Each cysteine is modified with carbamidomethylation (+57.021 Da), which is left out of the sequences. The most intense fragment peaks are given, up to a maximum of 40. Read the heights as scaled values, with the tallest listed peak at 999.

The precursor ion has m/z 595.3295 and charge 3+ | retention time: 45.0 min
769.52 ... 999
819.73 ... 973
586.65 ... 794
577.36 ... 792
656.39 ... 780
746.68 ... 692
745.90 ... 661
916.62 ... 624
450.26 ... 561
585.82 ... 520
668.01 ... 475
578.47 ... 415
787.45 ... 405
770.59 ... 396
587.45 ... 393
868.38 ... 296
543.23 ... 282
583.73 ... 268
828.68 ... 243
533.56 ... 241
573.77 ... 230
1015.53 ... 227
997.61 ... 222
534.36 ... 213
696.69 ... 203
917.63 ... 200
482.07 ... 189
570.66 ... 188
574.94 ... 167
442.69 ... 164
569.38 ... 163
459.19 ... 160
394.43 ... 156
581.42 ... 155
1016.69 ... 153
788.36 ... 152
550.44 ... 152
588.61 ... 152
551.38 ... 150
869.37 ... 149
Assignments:
* 450.26 = y(4)
* 787.45 = y(7) +SLH
* 394.43 = y(7) 2+
* 916.62 = y(8) +Q(+0.98)
* 1015.53 = y(9) +V
* 656.39 = b(6)
* 769.52 = b(7) +L
* 868.38 = b(8) +V
* 997.61 = b(9) +Q(+0.98)
* 668.01 = b(12) 2+ +SLH
* 696.69 = b(13) 2+ +G
* 745.90 = b(14) 2+ +V
* 819.73 = b(15) 2+ +F
* 569.38 = y(5)-H2O
* 543.23 = b(5) or b(10) 2+
* 770.59 = b(7) isotope
* 788.36 = y(7) isotope
* 869.37 = b(8) isotope
* 917.63 = y(8) isotope
* 1016.69 = y(9) isotope
Match: RNNGTLLVQ(+0.98)SLHGVFK, 99%
Mass error: -4.1 ppm | Explained intensity: 56% | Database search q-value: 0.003 | Precursor neutral mass: 1782.967 Da

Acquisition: The digesting enzyme was trypsin. Mass spectrometer: LTQ Orbitrap. Fragmentation method: CID. Expect fragment mass errors of up to 0.5 m/z.